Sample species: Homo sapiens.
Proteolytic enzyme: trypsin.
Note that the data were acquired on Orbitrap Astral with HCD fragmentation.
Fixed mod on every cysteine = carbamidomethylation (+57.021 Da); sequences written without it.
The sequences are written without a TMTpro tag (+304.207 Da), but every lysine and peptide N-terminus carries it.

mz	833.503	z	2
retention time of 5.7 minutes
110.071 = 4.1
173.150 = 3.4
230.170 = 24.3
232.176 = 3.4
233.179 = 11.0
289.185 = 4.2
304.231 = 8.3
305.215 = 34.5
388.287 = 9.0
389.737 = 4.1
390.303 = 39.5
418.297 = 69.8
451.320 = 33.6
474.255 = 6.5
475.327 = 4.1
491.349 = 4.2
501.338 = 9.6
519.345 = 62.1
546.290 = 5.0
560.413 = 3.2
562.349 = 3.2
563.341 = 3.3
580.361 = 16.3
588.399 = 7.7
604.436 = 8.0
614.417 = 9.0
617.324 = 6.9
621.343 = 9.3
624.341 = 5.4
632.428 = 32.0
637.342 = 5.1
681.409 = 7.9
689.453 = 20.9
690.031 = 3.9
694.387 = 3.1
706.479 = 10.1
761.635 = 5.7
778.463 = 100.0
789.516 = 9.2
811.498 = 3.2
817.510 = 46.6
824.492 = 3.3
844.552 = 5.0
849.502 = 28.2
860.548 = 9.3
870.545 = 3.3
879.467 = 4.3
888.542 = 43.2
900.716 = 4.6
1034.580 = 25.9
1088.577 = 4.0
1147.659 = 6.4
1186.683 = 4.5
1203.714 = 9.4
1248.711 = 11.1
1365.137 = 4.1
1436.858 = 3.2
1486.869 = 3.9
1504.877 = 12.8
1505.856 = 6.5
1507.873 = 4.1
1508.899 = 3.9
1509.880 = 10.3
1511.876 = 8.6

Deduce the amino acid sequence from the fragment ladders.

Since the precursor at m/z 833.503 has charge 2+, its neutral mass is 1664.991 Da.

Take water plus a proton (19.018) as the start and read the y series from the C-terminus:
y1 451.320: +432.302 = K(+304.21)
y2 580.361: +129.041 = E
y3 681.409: +101.048 = T
y4 778.463: +97.054 = P
y5 849.502: +71.039 = A
y7 1034.580: +185.078 = perhaps A + N, or G + Q (order unknown)
y8 1147.659: +113.079 = L/I
y9 1248.711: +101.052 = T
MH+ exceeds the last y ion by 417.29, corresponding to L/I with the terminal +304.21

b series, read from the N-terminus, starting from a proton (1.007):
b1 418.297: +417.290 = L/I with the terminal +304.21
b2 519.345: +101.048 = T
b3 632.428: +113.083 = L/I
b4 689.453: +57.025 = G
b5 817.510: +128.057 = Q
b6 888.542: +71.032 = A

The spectrum matches ITIGQAPTEK, whose calculated mass is 1664.996 Da. These steps cannot tell L from I.

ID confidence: 99%
Labelled peaks: tag ion (305.215) | a1 (390.303) | b1 (418.297) | y1 (451.320) | a2 (491.349) | b2-H2O (501.338) | b2 (519.345) | y2-H2O (562.349) | y2 (580.361) | a3 (604.436) | b3-H2O (614.417) | b3 (632.428) | y3 (681.409) | b4 (689.453) | y4 (778.463) | a5 (789.516) | b5 (817.510) | parent-H2O++ (824.492) | y5 (849.502) | a6 (860.548) | b6 (888.542) | y7 (1034.580) | y8 (1147.659) | y9 (1248.711)